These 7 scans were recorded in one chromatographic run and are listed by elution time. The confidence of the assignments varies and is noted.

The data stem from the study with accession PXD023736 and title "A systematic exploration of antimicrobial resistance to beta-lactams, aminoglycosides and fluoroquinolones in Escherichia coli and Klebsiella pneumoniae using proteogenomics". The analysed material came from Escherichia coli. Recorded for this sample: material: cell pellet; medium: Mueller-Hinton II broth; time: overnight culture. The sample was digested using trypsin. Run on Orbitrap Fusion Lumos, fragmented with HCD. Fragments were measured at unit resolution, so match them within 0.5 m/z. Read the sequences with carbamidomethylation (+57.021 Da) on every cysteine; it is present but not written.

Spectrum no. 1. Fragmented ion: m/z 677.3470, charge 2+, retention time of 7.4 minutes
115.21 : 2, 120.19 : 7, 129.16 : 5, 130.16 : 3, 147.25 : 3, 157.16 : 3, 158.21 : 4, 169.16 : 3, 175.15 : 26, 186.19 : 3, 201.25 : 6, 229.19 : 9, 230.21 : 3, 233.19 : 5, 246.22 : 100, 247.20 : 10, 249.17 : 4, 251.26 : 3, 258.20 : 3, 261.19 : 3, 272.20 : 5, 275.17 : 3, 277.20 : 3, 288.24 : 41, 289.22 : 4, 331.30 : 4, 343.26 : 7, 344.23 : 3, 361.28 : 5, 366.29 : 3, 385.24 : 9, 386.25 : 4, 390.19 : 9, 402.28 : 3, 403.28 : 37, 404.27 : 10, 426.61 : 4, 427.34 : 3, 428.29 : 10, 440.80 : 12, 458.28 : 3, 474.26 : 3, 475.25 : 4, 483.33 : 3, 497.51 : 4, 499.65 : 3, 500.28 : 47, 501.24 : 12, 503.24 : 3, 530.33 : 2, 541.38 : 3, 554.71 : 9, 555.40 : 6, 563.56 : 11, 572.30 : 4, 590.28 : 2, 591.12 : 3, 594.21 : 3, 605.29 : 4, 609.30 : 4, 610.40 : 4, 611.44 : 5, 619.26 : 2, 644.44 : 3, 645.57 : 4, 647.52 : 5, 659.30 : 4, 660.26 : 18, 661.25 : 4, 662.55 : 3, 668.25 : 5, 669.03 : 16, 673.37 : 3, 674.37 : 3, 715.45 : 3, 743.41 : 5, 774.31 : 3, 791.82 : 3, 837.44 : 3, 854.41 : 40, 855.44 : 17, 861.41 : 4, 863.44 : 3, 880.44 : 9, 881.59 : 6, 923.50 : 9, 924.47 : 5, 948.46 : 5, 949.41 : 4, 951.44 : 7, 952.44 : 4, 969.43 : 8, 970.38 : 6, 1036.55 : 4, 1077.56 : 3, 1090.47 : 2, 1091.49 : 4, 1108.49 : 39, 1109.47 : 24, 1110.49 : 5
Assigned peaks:
175.15 → y1 +R
246.22 → y2 +A
361.28 → y3 +D
474.26 → y4 +I
611.44 → y5 +H
854.41 → y8 +GSV
969.43 → y9 +N(deam)
563.56 → y10²⁺ +R
385.24 → b3 +VER
500.28 → b4 +N(deam)
644.44 → b6 +GS
743.41 → b7 +V
880.44 → b8 +H
440.80 → b8²⁺
1108.49 → b10 +ID
157.16 → y1-H2O
390.19 → y7-H2O²⁺
837.44 → y8-NH3
951.44 → y9-H2O
483.33 → b4-NH3
863.44 → b8-NH3
1090.47 → b10-H2O
1091.49 → b10-NH3
229.19 → b2 or y2-NH3
501.24 → b4 iso1
855.44 → y8 iso1
881.59 → b8 iso1
970.38 → y9 iso1
1109.47 → b10 iso1
Candidates:
  VERN(deam)GSVHIDAR [99%]

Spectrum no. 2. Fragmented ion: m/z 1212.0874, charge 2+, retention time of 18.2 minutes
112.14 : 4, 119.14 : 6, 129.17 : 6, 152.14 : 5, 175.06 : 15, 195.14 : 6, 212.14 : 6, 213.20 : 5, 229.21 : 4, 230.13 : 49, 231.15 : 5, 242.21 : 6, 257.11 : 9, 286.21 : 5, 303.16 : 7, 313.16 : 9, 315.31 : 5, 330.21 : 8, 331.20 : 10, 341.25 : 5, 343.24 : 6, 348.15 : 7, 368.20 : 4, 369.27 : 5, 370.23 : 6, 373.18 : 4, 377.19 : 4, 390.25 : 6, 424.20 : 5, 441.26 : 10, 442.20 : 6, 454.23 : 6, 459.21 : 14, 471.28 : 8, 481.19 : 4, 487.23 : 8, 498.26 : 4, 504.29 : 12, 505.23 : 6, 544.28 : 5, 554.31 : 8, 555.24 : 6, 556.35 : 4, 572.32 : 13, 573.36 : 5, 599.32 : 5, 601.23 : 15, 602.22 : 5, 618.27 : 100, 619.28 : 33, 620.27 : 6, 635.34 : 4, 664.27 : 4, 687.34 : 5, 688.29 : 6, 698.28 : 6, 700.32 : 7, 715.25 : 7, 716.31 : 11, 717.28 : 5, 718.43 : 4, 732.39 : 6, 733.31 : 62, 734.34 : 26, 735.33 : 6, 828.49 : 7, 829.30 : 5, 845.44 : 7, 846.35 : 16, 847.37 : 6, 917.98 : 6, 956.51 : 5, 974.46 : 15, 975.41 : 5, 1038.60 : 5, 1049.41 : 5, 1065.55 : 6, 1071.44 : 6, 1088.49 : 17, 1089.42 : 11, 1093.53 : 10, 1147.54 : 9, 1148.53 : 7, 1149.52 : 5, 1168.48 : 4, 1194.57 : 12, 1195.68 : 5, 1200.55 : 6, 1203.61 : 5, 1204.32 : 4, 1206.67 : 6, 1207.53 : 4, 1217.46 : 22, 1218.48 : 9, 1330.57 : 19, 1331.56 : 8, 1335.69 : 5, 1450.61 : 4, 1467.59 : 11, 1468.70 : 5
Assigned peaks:
175.06 → y1 +R
390.25 → y3 +SQ
504.29 → y4 +N
618.27 → y5 +N
733.31 → y6 +N(deam)
846.35 → y7 +I
974.46 → y8 +Q
1088.49 → y9 +N
1217.46 → y10 +E
1330.57 → y11 +L
1467.59 → y12 +H
230.13 → b2 +TQ
331.20 → b3 +T
459.21 → b4 +Q
572.32 → b5 +L
700.32 → b6 +Q
828.49 → b7 +Q
956.51 → b8 +Q
1093.53 → b9 +H
1206.67 → b10 +L
1335.69 → b11 +E
286.21 → y2-NH3
373.18 → y3-NH3
487.23 → y4-NH3
601.23 → y5-NH3
715.25 → y6-H2O
716.31 → y6-NH3
1071.44 → y9-NH3
1200.55 → y10-NH3
1450.61 → y12-NH3
212.14 → b2-H2O
313.16 → b3-H2O
441.26 → b4-H2O
554.31 → b5-H2O
544.28 → a5
1065.55 → a9
573.36 → b5 iso1
602.22 → y5-NH3 iso1
619.28 → y5 iso1
717.28 → y6-NH3 iso1
734.34 → y6 iso1
847.37 → y7 iso1
975.41 → y8 iso1
1089.42 → y9 iso1
1207.53 → b10 iso1
1218.48 → y10 iso1
1331.56 → y11 iso1
1468.70 → y12 iso1
Candidates:
  TQTQLQQQHLENQIN(deam)NNSQR [40%]
  TQTQLQQQHLENQINN(deam)NSQR [30%]
  TQTQLQQQHLENQINNN(deam)SQR [25%]

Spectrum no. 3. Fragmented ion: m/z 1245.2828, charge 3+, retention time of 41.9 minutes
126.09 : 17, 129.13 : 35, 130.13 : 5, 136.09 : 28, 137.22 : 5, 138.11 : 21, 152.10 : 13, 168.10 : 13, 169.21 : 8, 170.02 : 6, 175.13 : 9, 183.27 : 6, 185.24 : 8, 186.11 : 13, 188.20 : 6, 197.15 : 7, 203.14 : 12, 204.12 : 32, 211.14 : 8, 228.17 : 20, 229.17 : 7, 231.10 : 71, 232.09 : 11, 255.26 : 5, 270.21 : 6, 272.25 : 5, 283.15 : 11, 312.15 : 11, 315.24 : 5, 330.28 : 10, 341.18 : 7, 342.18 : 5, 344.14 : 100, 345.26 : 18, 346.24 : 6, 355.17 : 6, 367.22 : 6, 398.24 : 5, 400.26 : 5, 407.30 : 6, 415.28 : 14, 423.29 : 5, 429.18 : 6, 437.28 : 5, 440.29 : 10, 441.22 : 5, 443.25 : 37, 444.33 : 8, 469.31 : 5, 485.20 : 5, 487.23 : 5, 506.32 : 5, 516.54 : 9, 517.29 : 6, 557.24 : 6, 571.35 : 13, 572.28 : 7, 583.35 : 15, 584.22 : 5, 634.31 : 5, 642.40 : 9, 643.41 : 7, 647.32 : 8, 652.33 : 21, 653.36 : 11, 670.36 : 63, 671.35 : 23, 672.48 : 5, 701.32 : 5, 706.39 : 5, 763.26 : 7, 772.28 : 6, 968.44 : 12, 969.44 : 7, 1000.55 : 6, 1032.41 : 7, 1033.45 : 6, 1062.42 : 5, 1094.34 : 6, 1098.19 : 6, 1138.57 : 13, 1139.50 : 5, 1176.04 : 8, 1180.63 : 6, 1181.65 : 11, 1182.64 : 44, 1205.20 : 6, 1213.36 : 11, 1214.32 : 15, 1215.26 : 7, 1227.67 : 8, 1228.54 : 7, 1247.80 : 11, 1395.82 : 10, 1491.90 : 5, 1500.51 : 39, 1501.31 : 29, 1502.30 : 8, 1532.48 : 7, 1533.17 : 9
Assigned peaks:
175.13 → y1 +R
272.25 → y2 +P
763.26 → y7
517.29 → y9²⁺ +NR
1180.63 → y21²⁺
1533.17 → y28²⁺
231.10 → b2 +TE
344.14 → b3 +L
443.25 → b4 +V
571.35 → b5 +K
670.36 → b6 +V
652.33 → b6-H2O
203.14 → a2
415.28 → a4
642.40 → a6
444.33 → b4 iso1
572.28 → b5 iso1
671.35 → b6 iso1
Candidates:
  TELVKVPLPVVAQTAPEQQEENNADNRDN(deam)GGM(ox)PR [35%]
  TELVKVPLPVVAQTAPEQQEENNADNRDNGGM(ox)PR as its M+1 isotope [25%]
  TELVKVPLPVVAQTAPEQQEENNADN(deam)RDNGGM(ox)PR [15%]
  TELVKVPLPVVAQTAPEQQEENN(deam)ADNRDNGGM(ox)PR [5%]

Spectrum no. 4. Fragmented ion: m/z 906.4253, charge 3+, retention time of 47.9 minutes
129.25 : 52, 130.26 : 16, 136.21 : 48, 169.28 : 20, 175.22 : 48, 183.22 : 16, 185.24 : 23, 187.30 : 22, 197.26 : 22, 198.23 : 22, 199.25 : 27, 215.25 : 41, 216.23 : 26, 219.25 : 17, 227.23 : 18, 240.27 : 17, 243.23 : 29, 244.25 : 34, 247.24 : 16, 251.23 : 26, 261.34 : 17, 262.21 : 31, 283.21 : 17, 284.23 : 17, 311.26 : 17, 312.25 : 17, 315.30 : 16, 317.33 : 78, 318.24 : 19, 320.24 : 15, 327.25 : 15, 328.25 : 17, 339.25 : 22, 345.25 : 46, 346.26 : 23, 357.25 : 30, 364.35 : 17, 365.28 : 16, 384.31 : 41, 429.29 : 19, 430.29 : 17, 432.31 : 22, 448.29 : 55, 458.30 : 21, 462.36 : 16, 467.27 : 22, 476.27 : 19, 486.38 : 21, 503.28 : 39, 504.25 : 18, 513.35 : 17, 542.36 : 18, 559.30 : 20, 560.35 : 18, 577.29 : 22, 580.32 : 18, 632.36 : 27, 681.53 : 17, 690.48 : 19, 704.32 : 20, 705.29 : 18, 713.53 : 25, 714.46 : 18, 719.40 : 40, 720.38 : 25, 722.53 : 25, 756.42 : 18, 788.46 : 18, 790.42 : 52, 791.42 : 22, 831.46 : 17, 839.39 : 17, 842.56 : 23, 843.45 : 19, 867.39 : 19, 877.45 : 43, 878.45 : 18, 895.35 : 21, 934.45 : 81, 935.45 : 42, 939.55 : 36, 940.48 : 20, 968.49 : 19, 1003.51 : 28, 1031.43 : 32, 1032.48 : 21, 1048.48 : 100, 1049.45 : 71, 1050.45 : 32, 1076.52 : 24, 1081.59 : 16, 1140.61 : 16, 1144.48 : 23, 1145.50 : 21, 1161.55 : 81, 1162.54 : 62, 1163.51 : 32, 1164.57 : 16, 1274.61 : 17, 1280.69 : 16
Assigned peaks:
175.22 → y1 +R
317.33 → y3 +AA
432.31 → y4 +D
503.28 → y5 +A
632.36 → y6 +E
719.40 → y7 +S
790.42 → y8 +A
877.45 → y9 +S
934.45 → y10 +G
1048.48 → y11 +N
1161.55 → y12 +I
1274.61 → y13 +I
243.23 → b2 +IE
486.38 → b4 +KD
704.32 → b5 +W(diox)
867.39 → b6 +Y
968.49 → b7 +T
1081.59 → b8 +L
722.53 → b11²⁺ +M(ox)NT
215.25 → a2
458.30 → a4
839.39 → a6
136.21 → Imm-Y
791.42 → y8 iso1
878.45 → y9 iso1
935.45 → y10 iso1
1049.45 → y11 iso1
1162.54 → y12 iso1
Candidates:
  IEKDW(diox)YTLM(ox)NTIINGSASEADAAR [85%]

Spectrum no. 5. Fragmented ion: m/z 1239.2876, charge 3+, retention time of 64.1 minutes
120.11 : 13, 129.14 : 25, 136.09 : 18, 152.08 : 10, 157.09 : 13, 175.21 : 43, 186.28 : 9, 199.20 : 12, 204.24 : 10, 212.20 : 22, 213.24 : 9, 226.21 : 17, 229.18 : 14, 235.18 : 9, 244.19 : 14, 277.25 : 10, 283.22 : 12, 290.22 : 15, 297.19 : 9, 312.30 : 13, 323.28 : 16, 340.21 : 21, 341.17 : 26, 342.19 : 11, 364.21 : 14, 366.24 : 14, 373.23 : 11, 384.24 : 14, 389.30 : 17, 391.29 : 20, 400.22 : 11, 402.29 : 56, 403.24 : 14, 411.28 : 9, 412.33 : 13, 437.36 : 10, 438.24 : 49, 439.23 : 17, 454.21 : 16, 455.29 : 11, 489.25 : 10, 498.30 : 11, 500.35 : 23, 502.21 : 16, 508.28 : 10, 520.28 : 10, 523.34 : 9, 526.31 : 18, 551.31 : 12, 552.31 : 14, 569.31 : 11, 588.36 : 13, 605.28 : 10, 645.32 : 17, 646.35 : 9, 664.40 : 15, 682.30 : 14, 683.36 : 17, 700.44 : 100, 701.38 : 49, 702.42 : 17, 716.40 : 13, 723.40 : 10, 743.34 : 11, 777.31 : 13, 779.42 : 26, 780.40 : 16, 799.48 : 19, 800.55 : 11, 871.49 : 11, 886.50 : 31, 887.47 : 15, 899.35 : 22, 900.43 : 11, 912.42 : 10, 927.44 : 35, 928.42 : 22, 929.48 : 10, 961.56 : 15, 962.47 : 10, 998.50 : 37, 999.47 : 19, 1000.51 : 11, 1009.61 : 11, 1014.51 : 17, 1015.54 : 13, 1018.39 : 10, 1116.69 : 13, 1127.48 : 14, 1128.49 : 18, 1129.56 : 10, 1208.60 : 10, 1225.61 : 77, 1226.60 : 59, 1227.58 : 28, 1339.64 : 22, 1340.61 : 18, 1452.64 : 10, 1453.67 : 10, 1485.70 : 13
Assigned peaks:
175.21 → y1 +R
290.22 → y2 +D
389.30 → y3 +V
700.44 → y6 +PTL
799.48 → y7 +V
886.50 → y8 +S
1014.51 → y9 +Q
1128.49 → y10 +N
1225.61 → y11 +P
1339.64 → y12 +N
1452.64 → y13 +L
157.09 → b2 +GV
244.19 → b3 +S
391.29 → b4 +F
520.28 → b5 +E
899.35 → b8 +IEH
998.50 → b9 +V
1127.48 → b10 +E
1485.70 → b13 +KDN(deam)
743.34 → b13²⁺
683.36 → y6-NH3
1208.60 → y11-NH3
226.21 → b3-H2O
373.23 → b4-H2O
129.14 → a2
502.21 → y4 or b5-H2O
120.11 → Imm-F
701.38 → y6 iso1
800.55 → y7 iso1
887.47 → y8 iso1
900.43 → b8 iso1
999.47 → b9 iso1
1015.54 → y9 iso1
1129.56 → y10 iso1
1226.60 → y11 iso1
1340.61 → y12 iso1
1453.67 → y13 iso1
Candidates:
  GVSFEIEHVEKDN(deam)PPQDLIDLNPNQSVPTLVDR [65%]
  GVSFEIEHVEKDNPPQDLIDLNPN(deam)QSVPTLVDR [10%]
  GVSFEIEHVEKDNPPQDLIDLNPNQ(deam)SVPTLVDR [5%]
  GVSFEIEHVEKDNPPQDLIDLN(deam)PNQSVPTLVDR [5%]

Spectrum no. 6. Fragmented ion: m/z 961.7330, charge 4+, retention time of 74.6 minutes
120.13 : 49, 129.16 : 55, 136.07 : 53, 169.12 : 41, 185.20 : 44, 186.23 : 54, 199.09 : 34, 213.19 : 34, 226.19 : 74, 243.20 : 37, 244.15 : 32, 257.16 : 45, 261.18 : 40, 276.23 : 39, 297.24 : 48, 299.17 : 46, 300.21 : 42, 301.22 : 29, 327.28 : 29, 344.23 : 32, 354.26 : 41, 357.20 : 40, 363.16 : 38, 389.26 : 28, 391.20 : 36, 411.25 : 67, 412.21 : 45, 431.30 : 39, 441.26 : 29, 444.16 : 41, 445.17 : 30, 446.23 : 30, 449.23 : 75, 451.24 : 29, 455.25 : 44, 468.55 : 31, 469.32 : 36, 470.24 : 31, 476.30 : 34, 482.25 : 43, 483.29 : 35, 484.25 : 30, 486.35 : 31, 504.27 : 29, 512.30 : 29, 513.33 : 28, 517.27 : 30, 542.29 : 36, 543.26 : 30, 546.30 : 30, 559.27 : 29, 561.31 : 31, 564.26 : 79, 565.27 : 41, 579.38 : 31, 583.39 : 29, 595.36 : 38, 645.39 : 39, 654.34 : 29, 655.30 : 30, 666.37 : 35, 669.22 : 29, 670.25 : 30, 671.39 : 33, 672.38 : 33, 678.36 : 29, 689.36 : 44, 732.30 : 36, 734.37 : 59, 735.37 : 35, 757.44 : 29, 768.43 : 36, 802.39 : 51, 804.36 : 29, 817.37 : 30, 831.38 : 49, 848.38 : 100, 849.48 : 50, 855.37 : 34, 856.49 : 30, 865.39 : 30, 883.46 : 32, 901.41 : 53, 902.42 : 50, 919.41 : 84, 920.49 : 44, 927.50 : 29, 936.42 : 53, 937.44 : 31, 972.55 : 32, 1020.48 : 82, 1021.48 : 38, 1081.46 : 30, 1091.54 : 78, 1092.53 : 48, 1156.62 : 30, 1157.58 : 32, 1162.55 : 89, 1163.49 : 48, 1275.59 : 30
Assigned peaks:
449.23 → y4
564.26 → y5 +D
734.37 → y7 +GI
1021.48 → y10 +TAN(deam)
391.20 → b4
504.27 → b5 +L
561.31 → b6 +G
689.36 → b7 +Q
802.39 → b8 +L
901.41 → b9 +V
451.24 → b9²⁺
972.55 → b10 +A
1157.58 → b12 +GQ
1156.62 → b23²⁺
120.13 → Imm-F
735.37 → y7 iso1
Candidates:
  FAGDLGQLVAGQIM(ox)QSPAGKTPQGQALAATAN(deam)GIDSNTK [25%]
  FAGDLGQLVAGQIM(ox)QSPAGKTPQGQALAATANGIDSNTK as its M+1 isotope [25%]
  FAGDLGQLVAGQIM(ox)Q(deam)SPAGKTPQGQALAATANGIDSNTK [15%]
  FAGDLGQLVAGQIM(ox)QSPAGKTPQGQ(deam)ALAATANGIDSNTK [10%]

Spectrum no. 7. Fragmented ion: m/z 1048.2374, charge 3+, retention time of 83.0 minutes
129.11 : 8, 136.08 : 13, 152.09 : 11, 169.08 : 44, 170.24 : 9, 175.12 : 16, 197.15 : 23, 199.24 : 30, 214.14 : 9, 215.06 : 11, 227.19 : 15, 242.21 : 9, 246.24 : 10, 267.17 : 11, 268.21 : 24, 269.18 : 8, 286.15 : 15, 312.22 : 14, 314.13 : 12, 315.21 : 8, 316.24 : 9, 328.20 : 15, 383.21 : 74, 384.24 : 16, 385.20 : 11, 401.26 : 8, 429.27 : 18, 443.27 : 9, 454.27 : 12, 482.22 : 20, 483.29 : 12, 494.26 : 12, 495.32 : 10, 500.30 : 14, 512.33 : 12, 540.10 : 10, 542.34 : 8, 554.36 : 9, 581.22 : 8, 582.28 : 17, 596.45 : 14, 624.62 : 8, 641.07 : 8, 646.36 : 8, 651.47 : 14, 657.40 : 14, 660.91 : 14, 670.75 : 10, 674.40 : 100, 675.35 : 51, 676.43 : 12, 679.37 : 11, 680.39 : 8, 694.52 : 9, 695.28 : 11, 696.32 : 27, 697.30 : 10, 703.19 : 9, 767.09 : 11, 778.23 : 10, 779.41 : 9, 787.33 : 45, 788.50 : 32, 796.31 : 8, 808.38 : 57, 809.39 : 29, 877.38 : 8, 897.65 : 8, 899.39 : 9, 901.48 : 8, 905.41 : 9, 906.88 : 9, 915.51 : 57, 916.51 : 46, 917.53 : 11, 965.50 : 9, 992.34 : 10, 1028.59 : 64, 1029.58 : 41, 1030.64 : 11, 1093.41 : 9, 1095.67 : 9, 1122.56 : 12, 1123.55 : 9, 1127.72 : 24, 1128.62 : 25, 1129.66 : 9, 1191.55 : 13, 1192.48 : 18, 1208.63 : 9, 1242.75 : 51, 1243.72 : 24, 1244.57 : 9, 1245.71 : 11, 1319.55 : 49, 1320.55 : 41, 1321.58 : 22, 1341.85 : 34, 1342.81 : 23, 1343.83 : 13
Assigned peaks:
175.12 → y1 +R
246.24 → y2 +A
674.40 → y6
787.33 → y7 +L
915.51 → y8 +Q
1028.59 → y9 +I
1127.72 → y10 +V
1242.75 → y11 +D
1341.85 → y12 +V
227.19 → b2 +II
328.20 → b3 +T
443.27 → b4 +D
542.34 → b5 +V
679.37 → b6 +H
808.38 → b7 +E
905.41 → b8 +P
992.34 → b9 +S
1191.55 → b11 +QA
596.45 → b11²⁺
1319.55 → b12 +Q
199.24 → a2
675.35 → y6 iso1
809.39 → b7 iso1
1029.58 → y9 iso1
1243.72 → y11 iso1
1320.55 → b12 iso1
1342.81 → y12 iso1
Candidates:
  IITDVHEPSQAQPVADVVDVIQLPAFLAR as its M+1 isotope [70%]
  IITDVHEPSQAQ(deam)PVADVVDVIQLPAFLAR [15%]
  IITDVHEPSQ(deam)AQPVADVVDVIQLPAFLAR [5%]